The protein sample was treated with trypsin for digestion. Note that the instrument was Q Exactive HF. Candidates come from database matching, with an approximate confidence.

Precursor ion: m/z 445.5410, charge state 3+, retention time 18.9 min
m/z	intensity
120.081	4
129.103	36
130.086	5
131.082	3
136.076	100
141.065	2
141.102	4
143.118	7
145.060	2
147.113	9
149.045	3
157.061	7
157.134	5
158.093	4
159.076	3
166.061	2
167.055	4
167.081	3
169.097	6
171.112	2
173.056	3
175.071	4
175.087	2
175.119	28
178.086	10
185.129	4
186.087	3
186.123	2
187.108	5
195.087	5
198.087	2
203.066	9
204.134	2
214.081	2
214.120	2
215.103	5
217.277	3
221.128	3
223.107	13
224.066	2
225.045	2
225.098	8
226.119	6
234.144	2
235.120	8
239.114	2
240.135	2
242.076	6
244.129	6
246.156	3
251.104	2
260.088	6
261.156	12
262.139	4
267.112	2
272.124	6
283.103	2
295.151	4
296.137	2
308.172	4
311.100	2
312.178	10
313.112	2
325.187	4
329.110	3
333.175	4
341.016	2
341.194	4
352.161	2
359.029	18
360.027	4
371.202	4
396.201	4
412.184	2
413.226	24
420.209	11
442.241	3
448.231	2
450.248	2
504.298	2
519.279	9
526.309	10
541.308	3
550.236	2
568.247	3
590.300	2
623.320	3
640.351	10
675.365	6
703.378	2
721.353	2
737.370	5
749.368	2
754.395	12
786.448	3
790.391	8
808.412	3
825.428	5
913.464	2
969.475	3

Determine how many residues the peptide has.
The peptide is 12 residues long.

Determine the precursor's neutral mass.
1333.601 Da. Working: subtract the proton mass 1.00728 from the m/z, then multiply by 3.

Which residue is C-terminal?
Arginine (R).

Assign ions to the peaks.
175.119: y1 +R, 312.178: y2 +H, 413.226: y3 +T, 526.309: y4 +L, 640.351: y5 +N, 754.395: y6 +N, 825.428: y7 +A, 969.475: y9 +GS, 251.104: b2 +YS, 158.093: y1-NH3, 295.151: y2-NH3, 396.201: y3-NH3, 623.320: y5-NH3, 737.370: y6-NH3, 808.412: y7-NH3, 223.107: a2, 242.076: internal-SDG-H2O, 260.088: internal-SDG, 136.076: immonium Y

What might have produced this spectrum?
YSDGSANNLTHR
Estimated confidence: secure
Alternative assignments: none in contention
Probably mixed in: VDGVVSADK (2+), giving 147.113: y1, 215.103: b2, 262.139: y2, 272.124: b3, 333.175: y3, 420.209: y4, 519.279: y5, 675.365: y7, 790.391: y8